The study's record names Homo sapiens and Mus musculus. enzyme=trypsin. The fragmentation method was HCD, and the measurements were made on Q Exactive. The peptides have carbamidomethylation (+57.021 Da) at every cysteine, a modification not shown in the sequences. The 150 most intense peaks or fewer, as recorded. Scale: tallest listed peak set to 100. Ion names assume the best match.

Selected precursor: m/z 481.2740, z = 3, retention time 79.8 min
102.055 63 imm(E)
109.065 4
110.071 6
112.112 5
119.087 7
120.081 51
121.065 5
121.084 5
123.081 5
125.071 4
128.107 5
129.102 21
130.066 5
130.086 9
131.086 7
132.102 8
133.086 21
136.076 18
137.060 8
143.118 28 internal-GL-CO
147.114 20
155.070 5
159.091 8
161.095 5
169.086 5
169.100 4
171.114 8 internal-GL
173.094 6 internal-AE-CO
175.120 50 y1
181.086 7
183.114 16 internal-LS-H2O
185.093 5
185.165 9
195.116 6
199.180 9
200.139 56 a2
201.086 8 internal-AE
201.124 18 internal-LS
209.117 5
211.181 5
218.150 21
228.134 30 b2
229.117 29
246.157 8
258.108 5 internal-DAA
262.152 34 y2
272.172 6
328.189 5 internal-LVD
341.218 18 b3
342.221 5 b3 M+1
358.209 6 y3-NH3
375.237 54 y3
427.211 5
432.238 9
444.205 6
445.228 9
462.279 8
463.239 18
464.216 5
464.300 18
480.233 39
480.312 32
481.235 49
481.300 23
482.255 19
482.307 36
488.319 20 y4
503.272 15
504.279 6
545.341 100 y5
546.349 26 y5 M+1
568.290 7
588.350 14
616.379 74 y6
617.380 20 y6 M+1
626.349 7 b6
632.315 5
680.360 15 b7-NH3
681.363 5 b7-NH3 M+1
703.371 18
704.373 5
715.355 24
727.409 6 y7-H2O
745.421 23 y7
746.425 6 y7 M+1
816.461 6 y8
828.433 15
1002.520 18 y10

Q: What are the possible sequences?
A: NLLVDAAEAGLLSR (99%)

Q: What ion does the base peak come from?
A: m/z 545.341 is labelled y5, which refers to the last 5 residues (GLLSR), charge 1+.